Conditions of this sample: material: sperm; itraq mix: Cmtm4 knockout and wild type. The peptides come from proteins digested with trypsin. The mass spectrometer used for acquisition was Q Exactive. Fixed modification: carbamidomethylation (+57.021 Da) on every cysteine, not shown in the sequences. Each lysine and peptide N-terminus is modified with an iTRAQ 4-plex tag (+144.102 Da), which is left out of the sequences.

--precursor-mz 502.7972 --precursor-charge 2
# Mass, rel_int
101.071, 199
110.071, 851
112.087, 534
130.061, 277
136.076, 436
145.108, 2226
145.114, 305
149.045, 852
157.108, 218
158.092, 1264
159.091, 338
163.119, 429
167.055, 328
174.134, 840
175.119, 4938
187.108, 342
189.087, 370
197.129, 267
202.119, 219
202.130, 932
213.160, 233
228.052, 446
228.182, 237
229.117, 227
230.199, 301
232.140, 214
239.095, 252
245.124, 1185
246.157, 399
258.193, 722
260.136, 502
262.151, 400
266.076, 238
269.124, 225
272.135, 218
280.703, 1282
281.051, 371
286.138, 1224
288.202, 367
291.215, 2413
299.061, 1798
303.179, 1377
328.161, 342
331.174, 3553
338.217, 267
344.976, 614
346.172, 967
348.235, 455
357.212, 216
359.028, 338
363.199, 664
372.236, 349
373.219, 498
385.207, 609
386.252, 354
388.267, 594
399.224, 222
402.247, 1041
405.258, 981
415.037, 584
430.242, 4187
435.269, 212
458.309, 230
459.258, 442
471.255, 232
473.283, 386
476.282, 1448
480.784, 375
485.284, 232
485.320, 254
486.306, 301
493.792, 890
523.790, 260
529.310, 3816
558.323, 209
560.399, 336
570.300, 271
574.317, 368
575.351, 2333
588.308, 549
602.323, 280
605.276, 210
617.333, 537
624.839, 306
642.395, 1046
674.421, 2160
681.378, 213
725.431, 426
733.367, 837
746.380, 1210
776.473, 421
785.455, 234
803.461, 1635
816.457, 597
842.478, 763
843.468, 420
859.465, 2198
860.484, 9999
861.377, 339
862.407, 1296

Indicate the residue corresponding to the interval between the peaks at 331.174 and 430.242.
Gap 99.068: valine (V), residue mass 99.068.

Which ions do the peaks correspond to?
imm. R-NH3	112.087
tag ion	145.108
y1-H2O	157.108
y1-NH3	158.092
a1	174.134
y1	175.119
int(TS)	189.087
b1	202.130
int(VL)	213.160
int(EV)	229.117
y2-NH3	245.124
y2	262.151
a2	303.179
b2	331.174
y3-NH3	346.172
y3	363.199
a3	402.247
b3	430.242
y4-NH3	459.258
y4	476.282
p-H2O 2+	493.792
b4	529.310
y5-NH3	558.323
y5	575.351
b5	642.395
y6	674.421
b6-H2O	725.431
y7-H2O	785.455
y7	803.461

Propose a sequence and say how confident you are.
GEVVLTSR - almost certain